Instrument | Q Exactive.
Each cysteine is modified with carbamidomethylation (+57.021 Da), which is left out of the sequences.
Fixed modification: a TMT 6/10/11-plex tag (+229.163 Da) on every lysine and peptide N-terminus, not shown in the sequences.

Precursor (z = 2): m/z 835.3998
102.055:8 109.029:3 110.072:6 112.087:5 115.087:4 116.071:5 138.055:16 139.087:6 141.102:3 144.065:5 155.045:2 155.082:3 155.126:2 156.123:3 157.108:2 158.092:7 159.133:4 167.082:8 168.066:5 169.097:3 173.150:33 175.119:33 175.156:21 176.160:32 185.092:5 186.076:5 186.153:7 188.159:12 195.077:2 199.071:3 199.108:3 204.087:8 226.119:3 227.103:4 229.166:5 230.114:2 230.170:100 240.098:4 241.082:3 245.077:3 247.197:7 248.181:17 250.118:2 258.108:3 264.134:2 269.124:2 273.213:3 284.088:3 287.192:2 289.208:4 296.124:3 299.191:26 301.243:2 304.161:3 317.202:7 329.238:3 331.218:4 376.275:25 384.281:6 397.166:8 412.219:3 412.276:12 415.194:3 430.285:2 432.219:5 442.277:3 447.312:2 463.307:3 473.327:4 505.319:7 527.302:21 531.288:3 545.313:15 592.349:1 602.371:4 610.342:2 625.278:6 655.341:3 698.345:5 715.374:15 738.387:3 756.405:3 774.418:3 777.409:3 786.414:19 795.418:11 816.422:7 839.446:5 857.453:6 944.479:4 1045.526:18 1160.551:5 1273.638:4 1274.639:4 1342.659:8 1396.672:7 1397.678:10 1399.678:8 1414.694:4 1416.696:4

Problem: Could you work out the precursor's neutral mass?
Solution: Mass (neutral) 1668.785 Da, computed as (m/z − 1.00728) × 2.

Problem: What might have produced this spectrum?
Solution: S(ph)IDTQTPSVQER
Confidence: 0.99
Could also be: none found

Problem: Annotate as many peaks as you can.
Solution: 175.119 -> y1 +R, 304.161 -> y2 +E, 432.219 -> y3 +Q, 531.288 -> y4 +V, 715.374 -> y6 +PS, 816.422 -> y7 +T, 944.479 -> y8 +Q, 1045.526 -> y9 +T, 1160.551 -> y10 +D, 1273.638 -> y11 +I, 397.166 -> b1 +S(ph), 625.278 -> b3 +ID, 157.108 -> y1-H2O, 158.092 -> y1-NH3, 415.194 -> y3-NH3, 698.345 -> y6-NH3, 412.276 -> b2-H3PO4, 527.302 -> b3-H3PO4, 756.405 -> b5-H3PO4, 857.453 -> b6-H3PO4, 786.414 -> prec-H3PO4(2+), 412.219 -> int(PSVQ), 102.055 -> imm(E), 112.087 -> imm(R-NH3), 230.170 -> tag ion, 1274.639 -> y11 M+1

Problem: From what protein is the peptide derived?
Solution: Glucocorticoid-induced transcript 1 protein (GLCCI1, Q86VQ1), residues 345 to 356.

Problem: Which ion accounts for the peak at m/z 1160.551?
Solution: The peak at m/z 1160.551 is assigned to y10, which represents the last 10 residues (DTQTPSVQER), charge 1+.

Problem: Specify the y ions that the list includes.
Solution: y1, y2, y3, y4, y6, y7, y8, y9, y10 and y11.

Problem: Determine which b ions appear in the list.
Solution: b1 and b3.